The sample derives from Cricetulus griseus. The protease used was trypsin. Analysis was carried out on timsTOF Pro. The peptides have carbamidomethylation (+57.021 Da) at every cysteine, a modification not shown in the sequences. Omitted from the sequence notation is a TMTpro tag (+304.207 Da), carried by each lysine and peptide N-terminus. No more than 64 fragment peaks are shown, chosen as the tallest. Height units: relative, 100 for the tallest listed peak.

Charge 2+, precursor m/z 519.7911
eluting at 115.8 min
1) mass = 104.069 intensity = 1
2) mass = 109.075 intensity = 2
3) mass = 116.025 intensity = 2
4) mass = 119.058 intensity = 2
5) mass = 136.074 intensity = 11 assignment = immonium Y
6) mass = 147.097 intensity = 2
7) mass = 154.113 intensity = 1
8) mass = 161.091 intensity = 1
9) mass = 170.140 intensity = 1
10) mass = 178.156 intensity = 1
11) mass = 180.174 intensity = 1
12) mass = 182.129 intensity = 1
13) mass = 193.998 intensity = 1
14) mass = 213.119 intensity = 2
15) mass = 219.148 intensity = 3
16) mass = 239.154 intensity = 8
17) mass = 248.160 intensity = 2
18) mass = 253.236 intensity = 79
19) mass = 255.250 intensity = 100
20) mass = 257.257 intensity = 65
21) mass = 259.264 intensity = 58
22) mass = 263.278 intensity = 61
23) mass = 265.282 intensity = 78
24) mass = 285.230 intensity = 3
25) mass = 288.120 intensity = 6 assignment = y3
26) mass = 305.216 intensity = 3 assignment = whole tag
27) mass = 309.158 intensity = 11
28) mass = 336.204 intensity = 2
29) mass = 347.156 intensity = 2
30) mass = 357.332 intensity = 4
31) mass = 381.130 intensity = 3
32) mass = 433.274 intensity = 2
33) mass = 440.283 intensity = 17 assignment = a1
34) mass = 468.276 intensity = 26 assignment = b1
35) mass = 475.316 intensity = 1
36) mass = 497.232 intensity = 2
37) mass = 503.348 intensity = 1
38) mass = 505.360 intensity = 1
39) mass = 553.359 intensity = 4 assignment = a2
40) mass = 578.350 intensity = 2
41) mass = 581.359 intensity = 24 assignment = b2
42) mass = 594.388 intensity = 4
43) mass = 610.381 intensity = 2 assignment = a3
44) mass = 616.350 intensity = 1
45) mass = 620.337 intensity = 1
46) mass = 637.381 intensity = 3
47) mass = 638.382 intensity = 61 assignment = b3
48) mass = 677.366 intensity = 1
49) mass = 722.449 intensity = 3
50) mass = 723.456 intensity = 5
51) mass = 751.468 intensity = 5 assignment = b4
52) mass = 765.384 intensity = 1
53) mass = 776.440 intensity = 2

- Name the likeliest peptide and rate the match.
  YLGIPGD (probable, 85%)

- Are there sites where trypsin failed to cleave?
  None present.